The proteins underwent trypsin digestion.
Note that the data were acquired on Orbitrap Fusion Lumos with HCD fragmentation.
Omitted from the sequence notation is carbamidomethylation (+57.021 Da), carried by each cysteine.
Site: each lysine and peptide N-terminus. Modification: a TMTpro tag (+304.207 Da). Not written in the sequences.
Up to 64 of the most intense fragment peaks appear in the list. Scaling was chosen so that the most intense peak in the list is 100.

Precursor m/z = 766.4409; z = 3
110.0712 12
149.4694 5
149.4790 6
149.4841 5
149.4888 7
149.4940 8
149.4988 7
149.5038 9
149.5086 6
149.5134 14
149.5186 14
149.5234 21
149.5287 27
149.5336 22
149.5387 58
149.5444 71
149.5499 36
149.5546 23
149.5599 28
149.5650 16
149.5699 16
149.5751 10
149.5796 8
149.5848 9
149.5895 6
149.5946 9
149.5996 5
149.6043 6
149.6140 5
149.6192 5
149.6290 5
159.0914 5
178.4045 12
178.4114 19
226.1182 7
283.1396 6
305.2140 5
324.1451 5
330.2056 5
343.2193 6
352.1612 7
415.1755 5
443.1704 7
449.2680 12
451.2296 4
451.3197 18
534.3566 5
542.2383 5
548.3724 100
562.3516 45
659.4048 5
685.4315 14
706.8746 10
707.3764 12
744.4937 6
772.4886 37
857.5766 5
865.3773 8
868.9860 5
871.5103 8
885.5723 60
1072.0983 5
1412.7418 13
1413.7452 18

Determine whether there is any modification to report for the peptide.
None to report.

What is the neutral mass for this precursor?
Computed: 2296.301 Da. Method: (m/z − 1.00728) × 3.

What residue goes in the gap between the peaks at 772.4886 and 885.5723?
The spacing of 113.0837 matches leucine or isoleucine (L/I), whose residue mass is 113.0841.

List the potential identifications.
1. GSLPILPQGCVWHPK 99%

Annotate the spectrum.
451.3197 is y1, 548.3724 is y2, 685.4315 is y3, 343.2193 is y3^2+, 871.5103 is y4, 1412.7418 is y9, 706.8746 is y9^2+, 449.2680 is b2, 562.3516 is b3, 659.4048 is b4, 772.4886 is b5, 885.5723 is b6, 534.3566 is a3, 744.4937 is a5, 857.5766 is a6, 283.1396 is int. PQG, 443.1704 is int. PQGC, 542.2383 is int. PQGCV, 110.0712 is immonium H, 159.0914 is immonium W, 305.2140 is whole tag, 707.3764 is y9^2+ 13C, 1413.7452 is y9 13C